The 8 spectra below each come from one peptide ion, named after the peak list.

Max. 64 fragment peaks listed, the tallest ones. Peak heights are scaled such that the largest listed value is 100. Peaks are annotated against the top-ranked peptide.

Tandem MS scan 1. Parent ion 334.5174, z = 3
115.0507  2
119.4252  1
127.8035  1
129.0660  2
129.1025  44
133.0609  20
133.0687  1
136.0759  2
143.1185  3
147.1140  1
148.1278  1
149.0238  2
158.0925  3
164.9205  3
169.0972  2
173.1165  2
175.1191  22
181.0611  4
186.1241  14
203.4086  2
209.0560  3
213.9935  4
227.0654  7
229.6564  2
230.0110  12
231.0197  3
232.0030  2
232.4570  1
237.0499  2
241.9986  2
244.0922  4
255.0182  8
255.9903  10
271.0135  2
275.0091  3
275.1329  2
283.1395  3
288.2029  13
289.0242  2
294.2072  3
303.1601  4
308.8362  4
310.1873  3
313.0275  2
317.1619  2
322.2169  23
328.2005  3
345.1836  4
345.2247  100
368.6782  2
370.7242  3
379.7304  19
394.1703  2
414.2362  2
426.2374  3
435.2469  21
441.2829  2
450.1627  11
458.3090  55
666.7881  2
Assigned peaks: 158.0925 -> y1-NH3, 173.1165 -> y3 2+, 175.1191 -> y1, 186.1241 -> internal-GK, 227.0654 -> b2-NH3, 229.6564 -> y4 2+, 244.0922 -> b2, 288.2029 -> y2, 322.2169 -> y6 2+, 328.2005 -> y3-NH3, 345.2247 -> y3, 370.7242 -> y7-H2O 2+, 379.7304 -> y7 2+, 414.2362 -> internal-DGKI, 435.2469 -> y8-NH3 2+, 441.2829 -> y4-NH3, 458.3090 -> y4
Hits:
1. DQDGKIGLR: almost certain
Modified residues: none
Species: Homo sapiens
Precursor neutral mass: 1000.530 Da
Order not fixed by the main ion series: D1-Q2, G4-K5

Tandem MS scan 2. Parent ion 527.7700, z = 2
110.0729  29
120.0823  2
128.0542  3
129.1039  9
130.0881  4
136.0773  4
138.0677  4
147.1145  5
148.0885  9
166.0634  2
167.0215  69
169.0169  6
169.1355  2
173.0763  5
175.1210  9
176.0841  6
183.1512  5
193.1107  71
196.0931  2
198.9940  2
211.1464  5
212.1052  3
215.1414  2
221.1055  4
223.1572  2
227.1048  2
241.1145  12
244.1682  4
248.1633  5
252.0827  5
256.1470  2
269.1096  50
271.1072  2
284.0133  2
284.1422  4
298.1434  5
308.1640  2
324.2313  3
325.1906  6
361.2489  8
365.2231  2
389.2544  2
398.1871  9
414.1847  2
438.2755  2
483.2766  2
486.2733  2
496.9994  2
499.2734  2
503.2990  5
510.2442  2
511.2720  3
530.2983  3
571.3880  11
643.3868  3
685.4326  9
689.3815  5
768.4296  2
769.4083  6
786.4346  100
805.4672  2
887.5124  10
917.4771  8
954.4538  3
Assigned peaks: 110.0729 -> immonium H, 175.1210 -> y1, 215.1414 -> internal-IT, 241.1145 -> a2, 256.1470 -> internal-PW-CO, 269.1096 -> b2, 284.1422 -> internal-PW, 389.2544 -> y3, 398.1871 -> internal-PWN, 486.2733 -> y4-NH3, 503.2990 -> y4, 511.2720 -> internal-PWNI, 689.3815 -> y5, 768.4296 -> y6-H2O, 769.4083 -> y6-NH3, 786.4346 -> y6, 917.4771 -> y7
Hits:
1. HMPWNITR: almost certain
Modified residues: none
Species: Homo sapiens
Precursor neutral mass: 1053.525 Da
Order not fixed by the main ion series: I6-T7

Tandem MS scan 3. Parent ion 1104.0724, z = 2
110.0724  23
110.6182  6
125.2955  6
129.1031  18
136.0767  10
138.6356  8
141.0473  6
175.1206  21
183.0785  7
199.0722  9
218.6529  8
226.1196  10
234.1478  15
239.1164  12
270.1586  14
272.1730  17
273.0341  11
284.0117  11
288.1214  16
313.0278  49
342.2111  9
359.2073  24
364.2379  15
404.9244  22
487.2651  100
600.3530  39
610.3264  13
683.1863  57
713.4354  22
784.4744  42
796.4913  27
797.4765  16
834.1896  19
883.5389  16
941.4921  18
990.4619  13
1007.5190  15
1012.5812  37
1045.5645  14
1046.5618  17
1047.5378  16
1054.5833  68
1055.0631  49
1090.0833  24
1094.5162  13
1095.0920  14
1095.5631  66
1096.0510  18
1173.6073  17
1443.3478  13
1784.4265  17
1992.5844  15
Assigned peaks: 110.0724 -> immonium H, 175.1206 -> y1, 272.1730 -> y2, 288.1214 -> internal-TAD, 359.2073 -> y3, 487.2651 -> y5, 600.3530 -> y6, 713.4354 -> y7, 784.4744 -> y8, 883.5389 -> y9, 1012.5812 -> y10, 1095.0920 -> prec-H2O 2+, 1095.5631 -> prec-NH3 2+
Hits:
1. [Acetyl]-LLHTADTC[Carbamidomethyl]QLEVALIGASPR: highly likely
Modified residues: acetylation on the N-terminus and carbamidomethylation on C8
Species: Homo sapiens
Precursor neutral mass: 2206.130 Da
Order not fixed by the main ion series: L1-L10, G16-A17

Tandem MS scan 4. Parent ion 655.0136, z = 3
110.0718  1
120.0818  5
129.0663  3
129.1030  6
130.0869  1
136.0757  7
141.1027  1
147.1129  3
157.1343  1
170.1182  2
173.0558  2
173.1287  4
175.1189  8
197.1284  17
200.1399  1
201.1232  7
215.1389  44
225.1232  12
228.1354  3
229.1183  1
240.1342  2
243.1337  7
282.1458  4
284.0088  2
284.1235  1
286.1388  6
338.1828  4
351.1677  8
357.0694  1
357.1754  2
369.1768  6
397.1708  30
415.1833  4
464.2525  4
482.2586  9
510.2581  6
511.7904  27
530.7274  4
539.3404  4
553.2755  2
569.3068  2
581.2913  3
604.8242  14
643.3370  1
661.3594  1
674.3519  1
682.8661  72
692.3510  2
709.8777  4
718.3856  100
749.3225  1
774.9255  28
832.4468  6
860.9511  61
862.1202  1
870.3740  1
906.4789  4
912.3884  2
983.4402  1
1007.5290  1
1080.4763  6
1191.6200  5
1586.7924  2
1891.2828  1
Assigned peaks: 129.0663 -> internal-AG, 136.0757 -> immonium Y, 173.0558 -> internal-GD, 173.1287 -> internal-VT-CO, 175.1189 -> y1, 201.1232 -> internal-VT, 215.1389 -> a2, 225.1232 -> b2-H2O, 228.1354 -> internal-AGV, 229.1183 -> internal-DI, 243.1337 -> b2, 282.1458 -> b3-H2O, 286.1388 -> internal-IGD, 338.1828 -> y2, 357.1754 -> internal-GDIA, 397.1708 -> b4-H2O, 415.1833 -> b4, 510.2581 -> b5-H2O, 511.7904 -> y8 2+, 553.2755 -> y4, 569.3068 -> y9 2+, 581.2913 -> b6-H2O, 604.8242 -> y10 2+, 674.3519 -> y12-NH3 2+, 682.8661 -> y12 2+, 692.3510 -> y5-NH3, 709.8777 -> y13-NH3 2+, 718.3856 -> y13 2+, 774.9255 -> y14 2+, 832.4468 -> y15 2+, 860.9511 -> y16 2+, 906.4789 -> y7-NH3, 1191.6200 -> y10-NH3
Hits:
1. EIGDIAGVADVTIRQSYR: almost certain
Modified residues: none
Species: Homo sapiens
Precursor neutral mass: 1962.019 Da
Order not fixed by the main ion series: E1-I2, G7-V8, V11-R14, Q15-S16

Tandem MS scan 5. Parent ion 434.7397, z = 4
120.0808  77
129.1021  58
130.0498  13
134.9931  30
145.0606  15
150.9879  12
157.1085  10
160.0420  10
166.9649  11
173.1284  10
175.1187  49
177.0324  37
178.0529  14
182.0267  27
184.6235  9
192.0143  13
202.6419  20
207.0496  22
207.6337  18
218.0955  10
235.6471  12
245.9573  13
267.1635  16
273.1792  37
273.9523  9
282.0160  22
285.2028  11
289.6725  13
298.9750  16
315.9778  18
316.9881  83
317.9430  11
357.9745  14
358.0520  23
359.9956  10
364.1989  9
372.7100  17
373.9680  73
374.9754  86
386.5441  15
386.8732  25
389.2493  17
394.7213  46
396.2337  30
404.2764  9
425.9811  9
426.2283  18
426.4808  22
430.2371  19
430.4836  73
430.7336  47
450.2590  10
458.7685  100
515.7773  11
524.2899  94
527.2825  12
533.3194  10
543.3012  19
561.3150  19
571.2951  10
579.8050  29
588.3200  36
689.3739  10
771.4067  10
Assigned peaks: 120.0808 -> immonium F, 157.1085 -> y1-H2O, 175.1187 -> y1, 207.6337 -> b3-H2O 2+, 273.1792 -> y4 2+, 285.2028 -> b2, 389.2493 -> y3, 394.7213 -> y6 2+, 404.2764 -> a3, 430.2371 -> prec-H2O 4+, 430.4836 -> prec-NH3 4+, 430.7336 -> prec-NH3 4+ iso1, 450.2590 -> y7-NH3 2+, 458.7685 -> y7 2+, 515.7773 -> y8-NH3 2+, 524.2899 -> y8 2+, 527.2825 -> y12 3+, 533.3194 -> a4, 543.3012 -> b4-H2O, 561.3150 -> b4, 579.8050 -> y9-NH3 2+, 588.3200 -> y9 2+, 689.3739 -> b5, 771.4067 -> y6-NH3
Hits:
1. RKFEQMKQDRITR: almost certain
Modified residues: none
Species: Homo sapiens
Precursor neutral mass: 1734.930 Da
Order not fixed by the main ion series: F3-E4, Q8-D9, I11-T12

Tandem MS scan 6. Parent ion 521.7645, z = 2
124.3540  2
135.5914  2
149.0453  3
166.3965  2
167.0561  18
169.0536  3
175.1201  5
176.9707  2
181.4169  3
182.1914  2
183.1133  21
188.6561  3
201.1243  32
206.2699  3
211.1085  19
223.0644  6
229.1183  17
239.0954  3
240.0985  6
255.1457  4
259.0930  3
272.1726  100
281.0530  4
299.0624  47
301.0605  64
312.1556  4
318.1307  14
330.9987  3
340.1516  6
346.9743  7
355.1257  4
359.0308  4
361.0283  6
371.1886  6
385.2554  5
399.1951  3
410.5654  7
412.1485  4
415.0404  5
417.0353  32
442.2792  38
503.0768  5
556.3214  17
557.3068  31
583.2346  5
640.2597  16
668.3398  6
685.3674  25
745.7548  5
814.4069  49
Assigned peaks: 175.1201 -> y1, 201.1243 -> a2, 211.1085 -> b2-H2O, 229.1183 -> b2, 255.1457 -> y2-NH3, 272.1726 -> y2, 340.1516 -> b3-H2O, 385.2554 -> y3, 399.1951 -> y7-NH3 2+, 442.2792 -> y4, 557.3068 -> y5, 583.2346 -> b5-H2O, 640.2597 -> b6-H2O, 668.3398 -> y6-NH3, 685.3674 -> y6, 814.4069 -> y7
Hits:
1. EVEQN[Deamidated]GIPR: highly likely
Modified residues: deamidation on N5
Species: Homo sapiens
Precursor neutral mass: 1041.514 Da
Order not fixed by the main ion series: E1-V2

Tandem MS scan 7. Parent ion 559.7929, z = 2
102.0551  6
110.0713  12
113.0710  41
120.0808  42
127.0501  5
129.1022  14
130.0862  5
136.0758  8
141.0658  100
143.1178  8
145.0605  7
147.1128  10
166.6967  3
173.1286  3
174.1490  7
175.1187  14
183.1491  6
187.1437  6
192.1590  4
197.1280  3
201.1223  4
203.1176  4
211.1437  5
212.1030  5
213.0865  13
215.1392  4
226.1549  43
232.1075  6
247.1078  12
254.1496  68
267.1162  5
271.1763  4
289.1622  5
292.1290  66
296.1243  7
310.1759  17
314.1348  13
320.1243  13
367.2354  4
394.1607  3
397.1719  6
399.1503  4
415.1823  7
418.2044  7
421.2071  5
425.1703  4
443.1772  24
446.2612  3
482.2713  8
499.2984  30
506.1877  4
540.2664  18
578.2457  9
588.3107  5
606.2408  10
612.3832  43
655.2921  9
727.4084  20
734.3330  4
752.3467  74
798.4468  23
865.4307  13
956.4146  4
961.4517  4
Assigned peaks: 102.0551 -> immonium E, 113.0710 -> a1, 129.1022 -> y1-H2O, 130.0862 -> y1-NH3, 136.0758 -> immonium Y, 141.0658 -> b1, 147.1128 -> y1, 183.1491 -> internal-LP-CO, 211.1437 -> internal-LP, 213.0865 -> internal-PD, 226.1549 -> a2, 254.1496 -> b2, 296.1243 -> internal-PDT-H2O, 310.1759 -> y2, 314.1348 -> internal-PDT, 367.2354 -> b3, 394.1607 -> internal-TEY, 421.2071 -> y3-H2O, 443.1772 -> internal-PDTE, 540.2664 -> y4, 606.2408 -> internal-PDTEY, 655.2921 -> y5, 734.3330 -> y6-H2O, 752.3467 -> y6, 865.4307 -> y7
Hits:
1. [Carbamyl]-PLLPDTEYK: almost certain
Modified residues: carbamylation on the N-terminus
Species: Homo sapiens
Precursor neutral mass: 1117.571 Da
Order not fixed by the main ion series: T6-E7

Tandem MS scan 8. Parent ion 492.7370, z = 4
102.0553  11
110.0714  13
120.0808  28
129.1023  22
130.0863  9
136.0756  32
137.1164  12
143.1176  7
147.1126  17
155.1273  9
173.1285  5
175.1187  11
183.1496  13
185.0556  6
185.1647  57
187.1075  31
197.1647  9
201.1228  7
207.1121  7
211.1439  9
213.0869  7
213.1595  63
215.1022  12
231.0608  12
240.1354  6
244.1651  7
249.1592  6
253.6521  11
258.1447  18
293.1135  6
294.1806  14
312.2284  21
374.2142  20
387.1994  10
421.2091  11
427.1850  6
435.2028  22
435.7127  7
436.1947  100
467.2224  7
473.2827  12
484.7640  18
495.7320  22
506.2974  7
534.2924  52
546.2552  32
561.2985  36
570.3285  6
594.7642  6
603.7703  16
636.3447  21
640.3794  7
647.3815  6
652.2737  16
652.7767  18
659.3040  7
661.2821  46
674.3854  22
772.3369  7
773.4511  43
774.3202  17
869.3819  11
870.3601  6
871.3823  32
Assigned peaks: 102.0553 -> immonium E, 110.0714 -> immonium H, 136.0756 -> immonium Y, 175.1187 -> y1, 240.1354 -> b2-H2O, 258.1447 -> b2, 374.2142 -> y4, 421.2091 -> b3, 467.2224 -> y8 2+, 473.2827 -> y5, 495.7320 -> y9 2+, 506.2974 -> a4, 534.2924 -> b4, 546.2552 -> y10 2+, 594.7642 -> y11-H2O 2+, 603.7703 -> y11 2+, 636.3447 -> y6, 647.3815 -> b5, 652.2737 -> y12-H2O 2+, 652.7767 -> y12-H2O 2+ iso1, 661.2821 -> y12 2+
Hits:
1. KEYILN[Deamidated]DTGC[Carbamidomethyl]HYVGAAR: almost certain
Modified residues: deamidation on N6 and carbamidomethylation on C10
Species: Homo sapiens
Precursor neutral mass: 1966.919 Da
Order not fixed by the main ion series: K1-E2, C10-H11, G14-A16

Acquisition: This one is from Homo sapiens. The protease used was trypsin. Fragmentation: HCD.